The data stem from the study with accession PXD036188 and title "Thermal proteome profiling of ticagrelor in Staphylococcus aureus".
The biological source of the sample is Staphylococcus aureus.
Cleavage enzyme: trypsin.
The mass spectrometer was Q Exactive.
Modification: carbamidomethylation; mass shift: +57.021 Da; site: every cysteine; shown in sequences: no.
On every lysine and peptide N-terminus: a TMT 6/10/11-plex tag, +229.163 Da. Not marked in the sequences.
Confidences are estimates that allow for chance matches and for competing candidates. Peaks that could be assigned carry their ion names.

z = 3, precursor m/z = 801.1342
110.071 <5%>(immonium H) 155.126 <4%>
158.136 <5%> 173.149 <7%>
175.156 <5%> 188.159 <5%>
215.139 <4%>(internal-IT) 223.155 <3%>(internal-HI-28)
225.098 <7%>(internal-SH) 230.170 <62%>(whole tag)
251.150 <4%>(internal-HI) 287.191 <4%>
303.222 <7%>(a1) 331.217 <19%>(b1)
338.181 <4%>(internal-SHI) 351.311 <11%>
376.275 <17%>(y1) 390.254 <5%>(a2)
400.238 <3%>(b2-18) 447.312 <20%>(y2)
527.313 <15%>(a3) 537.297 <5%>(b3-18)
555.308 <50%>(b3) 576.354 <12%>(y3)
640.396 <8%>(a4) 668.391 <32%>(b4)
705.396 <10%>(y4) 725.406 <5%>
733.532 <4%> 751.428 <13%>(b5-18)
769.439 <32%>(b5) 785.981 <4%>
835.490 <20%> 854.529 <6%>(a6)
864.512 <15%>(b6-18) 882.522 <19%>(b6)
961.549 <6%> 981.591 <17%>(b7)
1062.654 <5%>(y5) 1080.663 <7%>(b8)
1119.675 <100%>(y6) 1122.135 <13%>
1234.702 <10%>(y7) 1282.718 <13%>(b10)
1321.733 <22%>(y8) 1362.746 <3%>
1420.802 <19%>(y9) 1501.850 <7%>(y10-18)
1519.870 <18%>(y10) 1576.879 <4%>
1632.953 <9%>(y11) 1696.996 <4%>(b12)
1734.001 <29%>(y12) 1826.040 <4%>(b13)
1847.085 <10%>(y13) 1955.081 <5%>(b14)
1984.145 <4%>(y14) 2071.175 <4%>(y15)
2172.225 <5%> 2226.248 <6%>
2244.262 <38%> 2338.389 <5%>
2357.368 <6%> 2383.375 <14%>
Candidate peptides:
1. TSHITIVVSDGKEEAK (99%)
Chemical formula: C97[13C]12H184N23[15N]3O33 | Error: -1.0 ppm | Matched intensity: 79% | Source protein: Large ribosomal subunit protein uL22 (rplV, Q99S26) | Residues: 100-115 | Measured neutral mass: 2400.381 Da